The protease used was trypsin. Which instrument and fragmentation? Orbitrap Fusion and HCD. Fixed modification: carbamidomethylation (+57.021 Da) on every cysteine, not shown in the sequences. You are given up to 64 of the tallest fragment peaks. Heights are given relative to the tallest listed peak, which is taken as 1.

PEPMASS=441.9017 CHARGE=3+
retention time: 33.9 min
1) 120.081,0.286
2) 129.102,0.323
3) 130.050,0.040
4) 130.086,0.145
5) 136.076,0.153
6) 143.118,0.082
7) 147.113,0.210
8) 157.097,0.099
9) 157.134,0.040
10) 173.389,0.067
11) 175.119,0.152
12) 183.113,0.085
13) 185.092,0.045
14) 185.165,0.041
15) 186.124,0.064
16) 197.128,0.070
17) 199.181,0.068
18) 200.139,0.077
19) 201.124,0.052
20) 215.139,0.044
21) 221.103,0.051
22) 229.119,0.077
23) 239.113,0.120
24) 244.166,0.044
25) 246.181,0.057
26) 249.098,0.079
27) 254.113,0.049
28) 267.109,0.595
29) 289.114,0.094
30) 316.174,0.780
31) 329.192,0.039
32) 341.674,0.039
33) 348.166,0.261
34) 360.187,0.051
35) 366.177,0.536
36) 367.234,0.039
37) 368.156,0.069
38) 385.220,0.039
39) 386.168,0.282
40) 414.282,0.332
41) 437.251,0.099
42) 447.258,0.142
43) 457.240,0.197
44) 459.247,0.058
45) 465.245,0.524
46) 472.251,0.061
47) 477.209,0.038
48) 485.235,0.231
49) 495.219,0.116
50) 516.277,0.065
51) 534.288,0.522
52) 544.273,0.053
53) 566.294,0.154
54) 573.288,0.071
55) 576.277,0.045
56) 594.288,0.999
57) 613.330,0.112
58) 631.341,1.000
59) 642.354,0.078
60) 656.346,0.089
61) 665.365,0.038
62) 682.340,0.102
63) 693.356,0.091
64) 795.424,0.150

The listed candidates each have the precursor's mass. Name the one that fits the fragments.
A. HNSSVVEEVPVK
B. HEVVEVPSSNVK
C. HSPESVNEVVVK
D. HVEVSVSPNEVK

Answer: B

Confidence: 99%
Ions assigned: 129.102 = y1-H2O, 130.086 = y1-NH3, 147.113 = y1, 157.097 = internal PS-CO, 185.092 = internal PS, 197.128 = internal VP, 201.124 = internal EV-CO, 229.119 = internal EV, 239.113 = a2, 246.181 = y2, 249.098 = b2-H2O, 267.109 = b2, 289.114 = internal SSN, 316.174 = y6^2+, 348.166 = b3-H2O, 366.177 = b3, 386.168 = internal PSSN, 437.251 = a4, 447.258 = y4, 465.245 = b4, 485.235 = internal PSSNV, 516.277 = y5-H2O, 534.288 = y5, 566.294 = a5, 576.277 = b5-H2O, 594.288 = b5, 613.330 = y6-H2O, 631.341 = y6, 665.365 = a6, 693.356 = b6